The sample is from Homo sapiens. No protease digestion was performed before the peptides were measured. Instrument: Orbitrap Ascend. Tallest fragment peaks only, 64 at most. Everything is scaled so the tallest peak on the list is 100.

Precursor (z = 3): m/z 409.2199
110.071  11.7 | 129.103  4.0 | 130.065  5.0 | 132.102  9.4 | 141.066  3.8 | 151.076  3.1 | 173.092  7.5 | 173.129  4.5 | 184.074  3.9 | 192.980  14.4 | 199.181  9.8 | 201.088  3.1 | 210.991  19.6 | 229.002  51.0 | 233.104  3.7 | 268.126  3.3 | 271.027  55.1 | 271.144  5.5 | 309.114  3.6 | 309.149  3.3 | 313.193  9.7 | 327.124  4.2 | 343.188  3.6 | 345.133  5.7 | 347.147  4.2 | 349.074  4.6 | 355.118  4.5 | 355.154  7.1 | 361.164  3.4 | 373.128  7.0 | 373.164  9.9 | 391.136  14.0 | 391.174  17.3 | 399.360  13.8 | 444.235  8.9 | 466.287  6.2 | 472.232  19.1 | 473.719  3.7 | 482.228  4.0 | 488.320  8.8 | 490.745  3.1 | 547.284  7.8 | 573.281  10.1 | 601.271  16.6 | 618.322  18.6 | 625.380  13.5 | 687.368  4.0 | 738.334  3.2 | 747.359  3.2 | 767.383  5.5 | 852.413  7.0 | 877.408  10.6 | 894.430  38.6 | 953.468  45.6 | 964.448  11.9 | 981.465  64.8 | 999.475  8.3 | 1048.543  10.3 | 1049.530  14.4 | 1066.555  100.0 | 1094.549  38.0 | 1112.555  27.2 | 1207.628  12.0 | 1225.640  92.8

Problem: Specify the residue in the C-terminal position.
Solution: Leucine or isoleucine, written L/I.

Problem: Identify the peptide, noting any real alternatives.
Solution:
1) RWEEHRSLL: high, 99%

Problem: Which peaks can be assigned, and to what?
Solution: 110.071 is immonium H; 132.102 is y1; 313.193 is y5++; 343.188 is b2; 444.235 is a3; 472.232 is b3; 482.228 is b7-H2O++; 488.320 is y4; 573.281 is a4; 601.271 is b4; 625.380 is y5; 738.334 is b5; 877.408 is b6-NH3; 894.430 is b6; 953.468 is a7; 964.448 is b7-NH3; 981.465 is b7; 1066.555 is a8; 1094.549 is b8; 1225.640 is p

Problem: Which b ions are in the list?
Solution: b2, b3, b4, b5, b6, b7 and b8.

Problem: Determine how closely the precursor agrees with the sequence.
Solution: The m/z calculates to 409.2194, so the error is +1.2 ppm.